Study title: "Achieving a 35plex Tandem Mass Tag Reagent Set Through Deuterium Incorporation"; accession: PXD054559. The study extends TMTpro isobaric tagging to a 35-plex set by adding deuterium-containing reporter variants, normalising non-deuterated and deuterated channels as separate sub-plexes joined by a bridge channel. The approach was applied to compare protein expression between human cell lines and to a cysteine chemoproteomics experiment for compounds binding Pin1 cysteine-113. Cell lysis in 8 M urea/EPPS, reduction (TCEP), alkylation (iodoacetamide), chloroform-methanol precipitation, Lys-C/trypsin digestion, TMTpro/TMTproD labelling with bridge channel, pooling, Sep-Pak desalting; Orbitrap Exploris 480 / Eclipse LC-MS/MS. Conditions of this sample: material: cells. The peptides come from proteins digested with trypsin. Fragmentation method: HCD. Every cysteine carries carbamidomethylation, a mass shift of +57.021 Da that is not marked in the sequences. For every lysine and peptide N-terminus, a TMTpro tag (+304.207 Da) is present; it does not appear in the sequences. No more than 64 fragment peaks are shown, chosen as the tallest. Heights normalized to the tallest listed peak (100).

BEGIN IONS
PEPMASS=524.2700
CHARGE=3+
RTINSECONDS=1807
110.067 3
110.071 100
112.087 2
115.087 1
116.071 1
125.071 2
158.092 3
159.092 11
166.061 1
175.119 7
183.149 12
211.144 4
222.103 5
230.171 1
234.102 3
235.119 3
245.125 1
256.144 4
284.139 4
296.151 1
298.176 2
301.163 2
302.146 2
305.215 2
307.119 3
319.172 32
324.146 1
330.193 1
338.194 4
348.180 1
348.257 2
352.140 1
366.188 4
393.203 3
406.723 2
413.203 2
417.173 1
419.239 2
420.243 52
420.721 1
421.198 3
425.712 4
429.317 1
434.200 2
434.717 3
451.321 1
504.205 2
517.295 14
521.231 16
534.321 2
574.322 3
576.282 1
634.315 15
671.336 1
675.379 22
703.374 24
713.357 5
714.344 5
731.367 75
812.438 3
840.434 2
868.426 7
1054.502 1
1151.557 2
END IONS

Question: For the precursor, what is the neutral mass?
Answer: 1569.788 Da, from (m/z − 1.00728) × 3.

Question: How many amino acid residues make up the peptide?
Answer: Its length is 11 residues.

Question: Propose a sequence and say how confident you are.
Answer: DPWHPLSDGSR, probability 0.99

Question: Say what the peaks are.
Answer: 175.119 (y1), 319.172 (y3), 434.200 (y4), 521.231 (y5), 634.315 (y6), 731.367 (y7), 366.188 (y7^2), 868.426 (y8), 434.717 (y8^2), 1054.502 (y9), 1151.557 (y10), 576.282 (y10^2), 420.243 (b1), 517.295 (b2), 703.374 (b3), 840.434 (b4), 420.721 (b4^2), 158.092 (y1-17), 245.125 (y2-17), 301.163 (y3-18), 302.146 (y3-17), 417.173 (y4-17), 504.205 (y5-17), 713.357 (y7-18), 714.344 (y7-17), 425.712 (y8-18^2), 675.379 (a3), 812.438 (a4), 183.149 (internal PL-28), 211.144 (internal PL), 235.119 (internal HP), 256.144 (internal PW-28), 284.139 (internal PW), 296.151 (internal WH-28), 298.176 (internal PLS), 324.146 (internal WH), 413.203 (internal PLSD), 421.198 (internal PWH), 110.071 (immonium H), 112.087 (immonium R-17), 159.092 (immonium W), 305.215 (whole tag)

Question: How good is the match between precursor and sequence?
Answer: The deviation from the calculated m/z of 524.2693 is +1.4 ppm.

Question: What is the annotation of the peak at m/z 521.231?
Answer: The peak at m/z 521.231 is the ion y5, which here means the last 5 residues (SDGSR), charge 1+.

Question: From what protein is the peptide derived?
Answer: Chronophin (PDXP, Q96GD0), residues 179 to 189.